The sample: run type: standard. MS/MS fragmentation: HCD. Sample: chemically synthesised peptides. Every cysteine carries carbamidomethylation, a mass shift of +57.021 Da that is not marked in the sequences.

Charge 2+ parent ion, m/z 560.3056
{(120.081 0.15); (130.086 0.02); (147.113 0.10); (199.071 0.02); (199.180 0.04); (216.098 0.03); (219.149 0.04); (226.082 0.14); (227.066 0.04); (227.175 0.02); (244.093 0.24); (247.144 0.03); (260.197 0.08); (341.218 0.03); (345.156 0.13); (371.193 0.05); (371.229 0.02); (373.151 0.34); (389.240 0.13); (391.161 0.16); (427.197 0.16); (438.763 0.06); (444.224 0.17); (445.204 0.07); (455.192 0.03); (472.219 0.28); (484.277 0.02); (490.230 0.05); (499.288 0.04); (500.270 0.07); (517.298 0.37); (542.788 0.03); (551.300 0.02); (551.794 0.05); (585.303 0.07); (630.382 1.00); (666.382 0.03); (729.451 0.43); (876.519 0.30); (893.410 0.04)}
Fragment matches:
* 147.113 = y1
* 260.197 = y2
* 389.240 = y3
* 517.298 = y4
* 630.382 = y5
* 729.451 = y6
* 876.519 = y7
* 438.763 = y7^2+
* 244.093 = b2
* 391.161 = b3
* 490.230 = b4
* 130.086 = y1-NH3
* 371.229 = y3-H2O
* 499.288 = y4-H2O
* 500.270 = y4-NH3
* 226.082 = b2-H2O
* 227.066 = b2-NH3
* 373.151 = b3-H2O
* 472.219 = b4-H2O
* 585.303 = b5-H2O
* 216.098 = a2
* 551.300 = prec-H2O^2+
* 551.794 = prec-NH3^2+
* 219.149 = internal-FV-CO
* 247.144 = internal-FV
* 341.218 = internal-VIQ
* 371.193 = internal-IQE
* 484.277 = internal-IQEL
* 120.081 = imm F
Best match: ENFVIQELK (confident, 99%)
Chemical formula: C51H82N12O16
Calculated mass: 1118.5972 Da
Error: -0.5 ppm
Bond coverage: 7 of 8
Observed mass: 1118.597 Da
Residues whose order the peaks leave open: E1-N2